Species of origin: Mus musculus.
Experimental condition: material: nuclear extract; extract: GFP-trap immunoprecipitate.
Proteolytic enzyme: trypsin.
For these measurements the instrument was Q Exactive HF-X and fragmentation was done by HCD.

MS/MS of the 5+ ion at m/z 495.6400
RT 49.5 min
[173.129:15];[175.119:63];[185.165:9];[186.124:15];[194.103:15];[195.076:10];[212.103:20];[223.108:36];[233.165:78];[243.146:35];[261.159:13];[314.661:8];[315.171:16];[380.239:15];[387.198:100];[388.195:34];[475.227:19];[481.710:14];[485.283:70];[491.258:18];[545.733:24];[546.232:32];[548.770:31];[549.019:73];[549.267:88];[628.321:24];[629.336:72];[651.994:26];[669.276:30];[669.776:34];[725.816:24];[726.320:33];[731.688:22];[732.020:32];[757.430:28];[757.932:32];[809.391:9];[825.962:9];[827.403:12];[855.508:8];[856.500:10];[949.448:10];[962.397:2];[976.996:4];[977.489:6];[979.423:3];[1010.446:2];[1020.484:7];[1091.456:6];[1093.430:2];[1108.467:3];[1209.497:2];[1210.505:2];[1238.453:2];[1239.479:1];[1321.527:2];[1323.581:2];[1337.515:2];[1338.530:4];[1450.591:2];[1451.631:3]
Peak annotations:
  175.119 y1
  314.661 y5(2+)
  475.227 y8(2+)
  491.258 y4
  628.321 y5
  809.391 b8-H2O
  827.403 b8
  949.448 y8
  1020.484 y9
Candidates, best first: {"SSLHAPFSPNSESLASAYHTNTR": "90%"}
Calculated monoisotopic mass: 2473.1622 Da
Error: +0.6 ppm
Intensity explained: 13%
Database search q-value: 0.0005
Taxon: Mus musculus
Stretches of unproven order: S1-S8, P9-L14, S16-Y18, T20-T22